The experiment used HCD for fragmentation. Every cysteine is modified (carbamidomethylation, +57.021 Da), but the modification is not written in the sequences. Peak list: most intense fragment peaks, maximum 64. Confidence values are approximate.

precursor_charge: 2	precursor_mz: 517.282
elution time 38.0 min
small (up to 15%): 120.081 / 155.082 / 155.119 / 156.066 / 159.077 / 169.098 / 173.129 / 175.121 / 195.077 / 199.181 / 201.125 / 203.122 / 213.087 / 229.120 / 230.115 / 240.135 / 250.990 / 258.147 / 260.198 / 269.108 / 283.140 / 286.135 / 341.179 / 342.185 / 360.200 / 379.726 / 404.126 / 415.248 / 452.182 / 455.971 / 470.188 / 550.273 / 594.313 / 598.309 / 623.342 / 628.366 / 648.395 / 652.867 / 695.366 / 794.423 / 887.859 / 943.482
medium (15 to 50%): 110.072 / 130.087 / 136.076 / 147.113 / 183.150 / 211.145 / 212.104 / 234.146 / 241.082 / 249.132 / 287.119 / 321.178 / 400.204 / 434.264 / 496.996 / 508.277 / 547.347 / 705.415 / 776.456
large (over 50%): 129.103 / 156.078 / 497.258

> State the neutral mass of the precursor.
The value is 1032.549 Da, the product of (m/z − 1.00728) and 2.

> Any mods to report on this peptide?
Nope.

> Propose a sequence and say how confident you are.
QEAGTLLSSK (confidence 0.99)

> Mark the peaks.
129.10 -> y1-H2O, 130.09 -> y1-NH3, 147.11 -> y1, 230.12 -> a2, 234.15 -> y2, 241.08 -> b2-NH3, 321.18 -> y3, 379.73 -> y8-H2O^2+, 434.26 -> y4, 470.19 -> b5-NH3, 508.28 -> p-H2O^2+, 547.35 -> y5, 648.40 -> y6, 705.42 -> y7, 776.46 -> y8

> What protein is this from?
Ankyrin repeat and MYND domain-containing protein 2 (ANKMY2, Q8IV38), residues 26 to 35.

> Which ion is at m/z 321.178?
m/z 321.178: y3, the last 3 residues (SSK), charge 1+.